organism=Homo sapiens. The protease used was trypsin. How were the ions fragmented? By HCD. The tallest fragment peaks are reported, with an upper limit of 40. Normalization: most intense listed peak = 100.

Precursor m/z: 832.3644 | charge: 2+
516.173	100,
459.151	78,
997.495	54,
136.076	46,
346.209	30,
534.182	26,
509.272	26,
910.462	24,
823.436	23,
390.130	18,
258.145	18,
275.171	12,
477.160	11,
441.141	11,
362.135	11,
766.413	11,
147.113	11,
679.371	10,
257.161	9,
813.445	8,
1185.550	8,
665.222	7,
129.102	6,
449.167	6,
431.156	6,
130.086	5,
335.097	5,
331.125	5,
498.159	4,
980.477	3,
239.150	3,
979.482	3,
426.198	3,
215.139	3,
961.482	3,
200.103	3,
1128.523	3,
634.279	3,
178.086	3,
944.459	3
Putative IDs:
1) (+42.01)-ADYSGMSSGSGLYAQK (prob. 0.99)
Modifications: acetylation on the N-terminus | Elemental formula: C70H106N18O27S | Error: -3.2 ppm | Share of listed intensity explained: 49% | Backbone bonds with an ion: 11 of 15 | Protein: Serpin B13 (SERPINB13, Q9UIV8) | Protein positions: 314-329 | Organism: Homo sapiens | Measured neutral mass: 1662.714 Da | Order taken from the database: A1-S4, G11-L12
Assigned peaks: [(129.102, "y(1)-18"), (130.086, "y(1)-17"), (136.076, "immonium Y"), (147.113, "y(1)"), (200.103, "int(AQ)"), (257.161, "y(2)-18"), (258.145, "y(2)-17"), (275.171, "y(2)"), (346.209, "y(3)"), (509.272, "y(4)"), (679.371, "y(6)"), (766.413, "y(7)"), (823.436, "y(8)"), (910.462, "y(9)"), (979.482, "y(10)-18"), (980.477, "y(10)-17"), (997.495, "y(10)"), (1128.523, "y(11)"), (1185.550, "y(12)")]